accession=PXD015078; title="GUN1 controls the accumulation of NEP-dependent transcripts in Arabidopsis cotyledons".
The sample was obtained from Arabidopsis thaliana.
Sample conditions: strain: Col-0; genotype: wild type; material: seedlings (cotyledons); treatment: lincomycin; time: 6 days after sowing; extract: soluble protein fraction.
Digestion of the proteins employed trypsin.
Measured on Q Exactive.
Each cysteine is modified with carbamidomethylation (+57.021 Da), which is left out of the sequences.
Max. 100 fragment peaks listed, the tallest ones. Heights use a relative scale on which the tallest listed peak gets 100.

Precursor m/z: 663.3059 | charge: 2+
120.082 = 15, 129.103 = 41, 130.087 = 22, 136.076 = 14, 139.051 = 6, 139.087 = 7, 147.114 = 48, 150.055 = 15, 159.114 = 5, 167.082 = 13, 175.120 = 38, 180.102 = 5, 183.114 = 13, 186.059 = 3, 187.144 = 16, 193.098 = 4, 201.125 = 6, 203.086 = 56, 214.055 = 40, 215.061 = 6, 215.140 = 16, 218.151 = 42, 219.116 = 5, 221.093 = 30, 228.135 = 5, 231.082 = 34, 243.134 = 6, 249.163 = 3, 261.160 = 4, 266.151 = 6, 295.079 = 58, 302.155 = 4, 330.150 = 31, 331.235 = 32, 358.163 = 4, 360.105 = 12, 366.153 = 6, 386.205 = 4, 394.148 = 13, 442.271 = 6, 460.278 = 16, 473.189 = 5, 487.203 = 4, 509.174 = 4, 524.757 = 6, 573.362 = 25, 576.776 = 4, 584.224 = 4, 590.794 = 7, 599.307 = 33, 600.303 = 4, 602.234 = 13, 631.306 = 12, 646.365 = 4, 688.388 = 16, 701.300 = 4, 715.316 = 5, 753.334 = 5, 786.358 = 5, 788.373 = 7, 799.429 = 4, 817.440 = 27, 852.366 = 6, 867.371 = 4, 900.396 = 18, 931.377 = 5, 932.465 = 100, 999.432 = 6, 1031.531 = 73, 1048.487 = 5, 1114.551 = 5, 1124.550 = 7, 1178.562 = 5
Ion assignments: {"129.103": "y1-H2O", "130.087": "y1-NH3", "147.114": "y1", "201.125": "y2-NH3", "215.140": "LE-CO internal", "218.151": "y2", "231.082": "b2-CH4SO", "243.134": "LE internal", "295.079": "b2", "330.150": "b3-CH4SO", "331.235": "y3", "358.163": "EDL internal", "360.105": "DED internal", "366.153": "a3", "394.148": "b3", "442.271": "y4-H2O", "460.278": "y4", "473.189": "DEDL internal", "487.203": "EDLE internal", "509.174": "b4", "573.362": "y5", "631.306": "prec-CH4SO^2", "688.388": "y6", "799.429": "y7-H2O", "817.440": "y7", "931.377": "b8-CH4SO", "932.465": "y8", "1031.531": "y9", "1178.562": "y10"}
Matches:
* M(ox)M(ox)VDEDLELAK, probability 99%
Modified residues: oxidation on M1 and oxidation on M2; Elemental formula: C54H92N12O22S2; Theoretical neutral mass: 1324.5891 Da; Precursor mass error: +6.2 ppm; Matched intensity: 59%; Cleavages seen: 10 of 10; Precursor neutral mass: 1324.597 Da; Order not fixed by the main ion series: none